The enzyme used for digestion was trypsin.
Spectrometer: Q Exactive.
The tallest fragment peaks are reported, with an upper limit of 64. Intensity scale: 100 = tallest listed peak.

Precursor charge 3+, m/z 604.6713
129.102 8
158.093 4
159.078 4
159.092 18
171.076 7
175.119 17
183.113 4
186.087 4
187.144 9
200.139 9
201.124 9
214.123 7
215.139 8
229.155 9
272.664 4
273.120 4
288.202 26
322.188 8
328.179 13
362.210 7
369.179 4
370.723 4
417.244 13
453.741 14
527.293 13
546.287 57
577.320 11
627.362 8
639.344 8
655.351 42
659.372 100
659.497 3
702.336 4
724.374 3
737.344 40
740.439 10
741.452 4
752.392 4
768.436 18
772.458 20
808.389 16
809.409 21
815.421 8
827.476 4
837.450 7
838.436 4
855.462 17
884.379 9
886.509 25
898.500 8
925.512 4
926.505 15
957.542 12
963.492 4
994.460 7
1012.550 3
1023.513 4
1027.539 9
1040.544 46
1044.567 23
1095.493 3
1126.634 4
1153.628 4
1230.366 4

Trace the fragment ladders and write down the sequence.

The precursor m/z of 604.6713 at charge 3+ translates to a neutral mass of 1810.992 Da.

y ions: C-terminus first, starting mass water plus a proton (19.018):
y1 175.119: +156.101 = R
y2 288.202: +113.083 = L/I
y3 417.244: +129.042 = E
y4 546.287: +129.043 = E
y5 659.372: +113.085 = L/I
y6 772.458: +113.086 = L/I
y8 957.542: +185.084 = a gap that fits A + N, or G + Q (order open)
y9 1044.567: +87.025 = S
From the last y ion to the intact peptide (MH+): 767.43 = a gap (residues unknown)

Starting from a proton (1.007), the b series reads from the N-terminus:
b ion 527.293: +526.286 = a gap (residues unknown)
b ion 655.351: +128.058 = Q
b ion 768.436: +113.085 = L/I
b ion 855.462: +87.026 = S
b ion 926.505: +71.043 = A
b ion 1040.544: +114.039 = N
b ion 1153.628: +113.084 = L/I

Putting the steps together: [gap 526.286]QLSANLLEELR. This is not a full sequence. Leu and Ile weigh the same, so both are written L.

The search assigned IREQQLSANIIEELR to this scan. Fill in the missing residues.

The gap of 526.286 is IREQ, calculated 526.286.
The whole peptide comes to 1810.990 Da, against 1810.992 measured.

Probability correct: 99%
Peak labels: {"y1": 175.119, "y2": 288.202, "y3": 417.244, "y4": 546.287, "y5": 659.372, "y6": 772.458, "y8": 957.542, "y9": 1044.567, "b4": 527.293, "b5": 655.351, "b5++": 328.179, "b6": 768.436, "b7": 855.462, "b8": 926.505, "b9": 1040.544, "b10": 1153.628, "b10++": 577.320, "y1-NH3": 158.093, "y9-NH3": 1027.539, "b7-H2O": 837.450, "b7-NH3": 838.436, "b9-NH3": 1023.513, "a6": 740.439, "a7": 827.476, "a9": 1012.550, "internal SA": 159.078, "internal LS-H2O": 183.113, "internal AN": 186.087, "internal LS": 201.124, "internal SAN": 273.120}